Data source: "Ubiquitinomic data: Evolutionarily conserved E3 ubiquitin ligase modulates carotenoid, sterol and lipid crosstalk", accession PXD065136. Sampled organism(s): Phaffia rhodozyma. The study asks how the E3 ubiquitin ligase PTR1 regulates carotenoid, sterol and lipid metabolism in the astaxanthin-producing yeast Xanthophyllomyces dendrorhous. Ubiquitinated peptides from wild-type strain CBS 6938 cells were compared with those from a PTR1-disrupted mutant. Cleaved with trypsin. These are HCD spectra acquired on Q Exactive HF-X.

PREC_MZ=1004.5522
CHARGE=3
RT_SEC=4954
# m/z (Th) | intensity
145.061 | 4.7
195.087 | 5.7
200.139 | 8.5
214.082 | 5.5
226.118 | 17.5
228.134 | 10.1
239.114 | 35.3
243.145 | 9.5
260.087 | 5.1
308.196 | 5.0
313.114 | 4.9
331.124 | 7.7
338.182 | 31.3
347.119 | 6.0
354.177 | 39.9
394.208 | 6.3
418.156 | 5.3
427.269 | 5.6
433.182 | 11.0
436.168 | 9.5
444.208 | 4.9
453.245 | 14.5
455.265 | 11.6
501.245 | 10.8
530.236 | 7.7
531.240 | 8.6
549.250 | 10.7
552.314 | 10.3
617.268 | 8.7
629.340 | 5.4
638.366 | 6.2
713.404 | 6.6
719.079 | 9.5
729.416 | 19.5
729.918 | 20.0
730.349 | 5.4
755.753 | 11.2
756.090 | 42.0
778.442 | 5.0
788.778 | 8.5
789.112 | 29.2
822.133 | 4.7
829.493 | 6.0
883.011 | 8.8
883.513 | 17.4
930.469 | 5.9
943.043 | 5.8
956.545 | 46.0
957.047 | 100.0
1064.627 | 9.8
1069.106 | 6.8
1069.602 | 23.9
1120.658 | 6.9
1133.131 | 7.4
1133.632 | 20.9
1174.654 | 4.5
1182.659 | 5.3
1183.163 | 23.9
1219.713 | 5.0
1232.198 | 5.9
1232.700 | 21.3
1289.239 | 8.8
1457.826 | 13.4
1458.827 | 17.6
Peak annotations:
| m/z | ion |
|---|---|
| 436.17 | y5 |
| 549.25 | y6 +L |
| 239.11 | b2 +TH |
| 338.18 | b3 +V |
| 501.25 | b4 +Y |
| 629.34 | b5 +K |
| 1064.63 | b9 |
| 1457.83 | b13 |
| 729.42 | b13(2+) |
| 883.01 | b16(2+) +PPL |
| 956.55 | b17(2+) +F |
| 1069.11 | b19(2+) +PQ |
| 1133.13 | b20(2+) +Q |
| 1182.66 | b21(2+) +V |
| 1232.20 | b22(2+) +V |
| 347.12 | y4-H2O |
| 418.16 | y5-H2O |
| 531.24 | y6-H2O |
| 260.09 | internal DGS |
| 308.20 | internal PLP |
| 331.12 | internal ADGS |
| 354.18 | internal PQQ |
| 394.21 | internal PPAQ |
| 453.25 | internal PQQV |
| 455.27 | internal PPLF |
| 552.31 | internal PPLFP |
| 729.92 | b13(2+) iso1 |
| 883.51 | b16(2+) iso1 |
| 957.05 | b17(2+) iso1 |
| 1458.83 | b13 iso1 |
Plausible peptides:
#1 THVYKPKPLPPAQPPLFPQQVVLADGSS [0.90]
Modifications: none | Theoretical neutral mass: 3010.6280 Da | Precursor error: +2.2 ppm | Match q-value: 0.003 | Organism: Phaffia rhodozyma | Neutral mass: 3010.635 Da | Order taken from the database: T1-H2, P6-L9, P10-Q13, P14-L16, P18-Q19, A24-S28